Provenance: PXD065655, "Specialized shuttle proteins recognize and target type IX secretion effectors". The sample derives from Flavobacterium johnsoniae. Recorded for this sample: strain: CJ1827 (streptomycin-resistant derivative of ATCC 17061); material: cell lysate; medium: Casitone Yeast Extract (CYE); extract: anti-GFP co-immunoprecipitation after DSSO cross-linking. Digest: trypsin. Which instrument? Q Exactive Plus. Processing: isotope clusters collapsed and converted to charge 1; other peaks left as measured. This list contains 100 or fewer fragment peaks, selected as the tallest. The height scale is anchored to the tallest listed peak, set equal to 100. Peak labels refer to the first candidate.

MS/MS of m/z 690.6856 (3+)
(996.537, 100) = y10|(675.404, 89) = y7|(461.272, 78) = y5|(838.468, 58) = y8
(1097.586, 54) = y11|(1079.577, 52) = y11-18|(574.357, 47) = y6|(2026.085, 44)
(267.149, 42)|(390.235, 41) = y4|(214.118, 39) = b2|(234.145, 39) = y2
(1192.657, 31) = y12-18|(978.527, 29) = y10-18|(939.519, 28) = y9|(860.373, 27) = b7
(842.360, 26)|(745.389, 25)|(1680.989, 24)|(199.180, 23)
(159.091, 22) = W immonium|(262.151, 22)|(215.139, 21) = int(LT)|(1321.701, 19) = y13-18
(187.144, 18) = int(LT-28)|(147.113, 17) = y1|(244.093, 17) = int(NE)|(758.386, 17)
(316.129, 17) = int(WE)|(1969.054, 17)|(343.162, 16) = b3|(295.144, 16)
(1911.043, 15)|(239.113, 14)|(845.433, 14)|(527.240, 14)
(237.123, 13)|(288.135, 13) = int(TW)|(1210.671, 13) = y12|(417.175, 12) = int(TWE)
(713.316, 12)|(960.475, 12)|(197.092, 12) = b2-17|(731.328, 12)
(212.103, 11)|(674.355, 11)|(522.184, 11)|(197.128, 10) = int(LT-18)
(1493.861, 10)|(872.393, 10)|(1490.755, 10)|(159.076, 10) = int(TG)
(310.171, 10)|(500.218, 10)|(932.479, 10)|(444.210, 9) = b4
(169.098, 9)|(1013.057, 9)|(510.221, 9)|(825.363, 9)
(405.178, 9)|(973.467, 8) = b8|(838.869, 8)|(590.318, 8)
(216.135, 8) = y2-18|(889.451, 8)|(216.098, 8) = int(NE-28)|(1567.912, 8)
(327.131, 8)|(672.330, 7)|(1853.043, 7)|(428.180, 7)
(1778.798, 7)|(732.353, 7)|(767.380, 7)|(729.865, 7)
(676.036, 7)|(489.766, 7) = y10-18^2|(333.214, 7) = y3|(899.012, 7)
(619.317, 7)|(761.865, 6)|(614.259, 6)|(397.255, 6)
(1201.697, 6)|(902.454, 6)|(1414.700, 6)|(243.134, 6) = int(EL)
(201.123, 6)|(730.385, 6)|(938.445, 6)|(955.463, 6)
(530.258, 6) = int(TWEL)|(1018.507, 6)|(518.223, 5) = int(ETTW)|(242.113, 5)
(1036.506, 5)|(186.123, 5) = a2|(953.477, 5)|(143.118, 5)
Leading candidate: VNETTWELTGTYTIAGVSK
Probability correct: 99%
Chemical formula: C92H144N22O32; Monoisotopic mass: 2069.0317 Da; Backbone bonds with an ion: 15 of 18; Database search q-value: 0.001; Protein match: YceI-like domain-containing protein (SAMN05444388_101123, A0A1M5FVS6); Position in protein: 115-133; Measured neutral mass: 2069.035 Da; Order not shown by the fragments: V1-N2, T5-E7